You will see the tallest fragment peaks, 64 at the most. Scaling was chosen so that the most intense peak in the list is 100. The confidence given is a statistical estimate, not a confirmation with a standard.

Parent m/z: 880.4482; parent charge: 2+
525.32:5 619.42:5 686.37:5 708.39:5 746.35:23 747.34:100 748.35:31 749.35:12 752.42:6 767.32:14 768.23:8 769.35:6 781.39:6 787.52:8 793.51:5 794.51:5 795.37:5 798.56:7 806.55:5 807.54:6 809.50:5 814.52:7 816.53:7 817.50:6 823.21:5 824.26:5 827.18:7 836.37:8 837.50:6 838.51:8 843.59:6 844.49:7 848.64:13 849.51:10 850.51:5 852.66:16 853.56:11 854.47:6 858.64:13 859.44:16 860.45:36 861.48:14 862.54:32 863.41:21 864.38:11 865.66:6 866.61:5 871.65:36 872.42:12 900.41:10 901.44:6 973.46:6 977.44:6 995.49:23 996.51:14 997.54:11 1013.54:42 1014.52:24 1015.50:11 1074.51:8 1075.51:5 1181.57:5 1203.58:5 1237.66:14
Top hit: DASIGELTLIPQC(cam)SQK
Confidence: 0.90
Precursor mass error: -0.2 ppm
Matched intensity: 46%
Backbone bonds with an ion: 4 of 15
Observed mass: 1758.882 Da
Cleavage: one end was not made by the enzyme
Order not fixed by the main ion series: D1-L7, P11-K16
Interpreted peaks: y6 (747.34); y7 (860.45); y8 (973.46); y9 (1074.51); b7 (686.37); b9 (900.41); b10 (1013.54); b10-H2O (995.49); b8 or y14 2+ (787.52); precursor-H2O 2+ (871.65); y6 isotope (748.35); y7 isotope (861.48); b9 isotope (901.44); b10-H2O isotope (996.51); b10 isotope (1014.52); y9 isotope (1075.51)

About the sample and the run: The sample: run type: standard; material: synthetic tryptic peptide pool. Recorded with CID fragmentation (instrument: Orbitrap Fusion ETD). Fragment tolerance: 0.5 m/z. The peptides are synthetic standards.